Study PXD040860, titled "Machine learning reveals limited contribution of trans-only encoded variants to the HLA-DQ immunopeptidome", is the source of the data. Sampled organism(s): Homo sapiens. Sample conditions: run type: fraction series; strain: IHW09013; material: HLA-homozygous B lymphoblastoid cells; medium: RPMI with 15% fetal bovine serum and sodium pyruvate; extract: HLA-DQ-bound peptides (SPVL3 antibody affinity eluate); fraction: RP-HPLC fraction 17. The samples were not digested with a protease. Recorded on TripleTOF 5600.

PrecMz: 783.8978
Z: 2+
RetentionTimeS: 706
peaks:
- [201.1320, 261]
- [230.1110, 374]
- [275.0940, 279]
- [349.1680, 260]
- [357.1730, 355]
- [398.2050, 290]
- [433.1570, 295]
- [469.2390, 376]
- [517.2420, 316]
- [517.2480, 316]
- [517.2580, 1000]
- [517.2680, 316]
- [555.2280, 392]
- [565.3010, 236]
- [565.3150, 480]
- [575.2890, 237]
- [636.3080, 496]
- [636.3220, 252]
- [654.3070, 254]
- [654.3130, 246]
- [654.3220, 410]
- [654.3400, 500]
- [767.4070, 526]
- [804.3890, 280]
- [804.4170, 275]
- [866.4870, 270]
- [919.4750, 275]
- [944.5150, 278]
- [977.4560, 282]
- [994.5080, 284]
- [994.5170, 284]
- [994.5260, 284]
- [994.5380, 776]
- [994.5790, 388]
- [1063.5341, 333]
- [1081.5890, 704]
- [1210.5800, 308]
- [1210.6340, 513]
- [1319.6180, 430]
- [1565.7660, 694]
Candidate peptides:
#1 LDQESGAVIHPATQT: very high, 99%
PTMs: none; Molecular formula: C66H107N19O25; Calculated monoisotopic mass: 1565.7686 Da; Intensity explained: 50%; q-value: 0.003; Source protein: Tumor necrosis factor receptor superfamily member 19 (TNFRSF19, Q9NS68); Residues: 398-412; Order not fixed by the main ion series: L1-Q3, P11-A12, Q14-T15
Identified fragments: 349.1680 (y3) | 517.2580 (y5) | 654.3220 (y6) | 767.4070 (y7) | 866.4870 (y8) | 469.2390 (y9++) | 994.5260 (y10) | 1081.5890 (y11) | 1210.5800 (y12) | 357.1730 (b3) | 1319.6180 (b13) | 230.1110 (y2-H2O) | 636.3080 (y6-H2O) | 919.4750 (y9-H2O) | 1063.5341 (y11-H2O) | 555.2280 (b5-H2O) | 517.2480 (b10-NH3++) | 565.3010 (b11-H2O++) | 398.2050 (internal PATQ)